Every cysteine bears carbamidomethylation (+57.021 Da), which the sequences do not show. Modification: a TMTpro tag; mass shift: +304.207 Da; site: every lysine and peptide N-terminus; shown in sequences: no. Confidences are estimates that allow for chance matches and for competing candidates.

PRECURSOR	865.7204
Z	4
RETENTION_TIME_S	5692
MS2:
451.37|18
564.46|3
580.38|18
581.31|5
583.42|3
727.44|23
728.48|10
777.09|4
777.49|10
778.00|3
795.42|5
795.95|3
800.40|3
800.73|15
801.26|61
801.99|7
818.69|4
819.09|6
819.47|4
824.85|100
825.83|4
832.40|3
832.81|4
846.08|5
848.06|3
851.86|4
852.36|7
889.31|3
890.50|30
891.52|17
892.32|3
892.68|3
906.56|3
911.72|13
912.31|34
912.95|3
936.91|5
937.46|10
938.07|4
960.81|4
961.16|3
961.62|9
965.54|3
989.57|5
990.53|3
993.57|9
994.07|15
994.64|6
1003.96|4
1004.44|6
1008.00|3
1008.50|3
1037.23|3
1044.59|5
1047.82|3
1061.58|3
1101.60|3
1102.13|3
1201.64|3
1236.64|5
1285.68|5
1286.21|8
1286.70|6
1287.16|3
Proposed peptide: AKELDPTNMTYITNQAAVYFEK (0.90)
Elemental formula: C138[13C]21H250N30[15N]6O46S
Calculated monoisotopic mass: 3458.8577 Da
Mass error: -1.5 ppm
Intensity explained: 26%
Source protein: Stress-induced-phosphoprotein 1 (STIP1, P31948)
Order not fixed by the main ion series: A1-I12, T13-A17
Peak identities:
* 451.37 = y1
* 580.38 = y2
* 727.44 = y3
* 890.50 = y4
* 989.57 = y5
* 993.57 = b12++
* 1285.68 = b18++
* 937.46 = b3 or b11++
* 581.31 = y2 iso1
* 728.48 = y3 iso1
* 891.52 = y4 iso1
* 990.53 = y5 iso1

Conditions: organism=Homo sapiens. Conditions of this sample: material: cultured cells; mixed conditions: mesothelioma patient-derived cell lines 7T, 8T, 13T and healthy primary control cells. Peptides were generated by digestion with trypsin. Acquired on Orbitrap Fusion Lumos with CID. Fragment masses are of low resolution, good to about 0.5 m/z.